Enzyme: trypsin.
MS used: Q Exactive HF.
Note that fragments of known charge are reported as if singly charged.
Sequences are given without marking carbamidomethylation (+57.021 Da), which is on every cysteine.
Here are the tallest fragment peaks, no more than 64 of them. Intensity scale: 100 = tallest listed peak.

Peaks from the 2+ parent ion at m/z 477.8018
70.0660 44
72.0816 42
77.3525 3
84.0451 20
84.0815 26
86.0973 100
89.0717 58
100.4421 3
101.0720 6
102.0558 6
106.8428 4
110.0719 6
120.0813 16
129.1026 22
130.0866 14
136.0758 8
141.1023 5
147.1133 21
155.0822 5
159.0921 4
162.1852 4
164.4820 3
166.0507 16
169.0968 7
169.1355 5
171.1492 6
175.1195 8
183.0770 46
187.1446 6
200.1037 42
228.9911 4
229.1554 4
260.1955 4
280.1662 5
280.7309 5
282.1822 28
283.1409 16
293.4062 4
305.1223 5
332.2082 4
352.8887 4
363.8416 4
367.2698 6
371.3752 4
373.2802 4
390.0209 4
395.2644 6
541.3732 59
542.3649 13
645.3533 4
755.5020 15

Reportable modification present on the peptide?
Negative.

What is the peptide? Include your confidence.
1. AQTIPALIK: very strong

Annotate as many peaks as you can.
147.1133: y1 +K
260.1955: y2 +I
373.2802: y3 +L
541.3732: y5 +PA
755.5020: y7 +TI
200.1037: b2 +AQ
129.1026: y1-H2O
130.0866: y1-NH3
183.0770: b2-NH3
283.1409: b3-H2O
141.1023: PA-CO internal
169.0968: PA internal
282.1822: IPA internal
395.2644: IPAL internal
70.0660: imm(P)
84.0451: imm(Q-NH3)
84.0815: imm(K-NH3)
86.0973: imm(L/I)
101.0720: imm(Q)

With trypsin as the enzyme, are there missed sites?
There are none.

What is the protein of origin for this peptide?
Actin-related protein 4 (SMACR_05805, A0A8S8ZLA6), residues 359 to 367.

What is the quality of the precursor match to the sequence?
The calculated m/z is 477.8028, so the error is -2.0 ppm.